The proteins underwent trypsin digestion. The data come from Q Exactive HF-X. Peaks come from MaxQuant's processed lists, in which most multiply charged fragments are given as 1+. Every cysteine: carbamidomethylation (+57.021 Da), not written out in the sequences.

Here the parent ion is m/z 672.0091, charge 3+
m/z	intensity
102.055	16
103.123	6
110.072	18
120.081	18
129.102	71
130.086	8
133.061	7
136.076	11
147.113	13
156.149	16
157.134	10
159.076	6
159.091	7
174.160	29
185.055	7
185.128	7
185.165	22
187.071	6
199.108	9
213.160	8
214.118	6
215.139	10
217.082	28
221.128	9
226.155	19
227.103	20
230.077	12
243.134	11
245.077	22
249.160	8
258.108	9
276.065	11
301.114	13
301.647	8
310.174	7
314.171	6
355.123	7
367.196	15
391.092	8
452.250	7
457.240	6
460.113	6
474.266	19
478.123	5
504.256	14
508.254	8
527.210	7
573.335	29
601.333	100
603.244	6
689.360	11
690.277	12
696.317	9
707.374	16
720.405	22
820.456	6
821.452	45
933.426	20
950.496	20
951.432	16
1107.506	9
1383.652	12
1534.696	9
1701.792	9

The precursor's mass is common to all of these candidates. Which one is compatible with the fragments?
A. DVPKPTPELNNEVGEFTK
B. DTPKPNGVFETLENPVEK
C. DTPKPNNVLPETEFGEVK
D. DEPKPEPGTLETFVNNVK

Option D.

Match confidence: 99%
Ion assignments: 102.06 -> Imm-E, 120.08 -> Imm-F, 129.10 -> y1-H2O, 130.09 -> y1-NH3, 147.11 -> y1, 217.08 -> a2, 227.10 -> b4-NH3(2+), 245.08 -> b2, 452.25 -> internal EPKP, 457.24 -> y4-NH3, 474.27 -> y4, 573.34 -> y5, 696.32 -> b6, 720.41 -> y6, 821.45 -> y7, 933.43 -> b9-H2O, 950.50 -> y8, 951.43 -> b9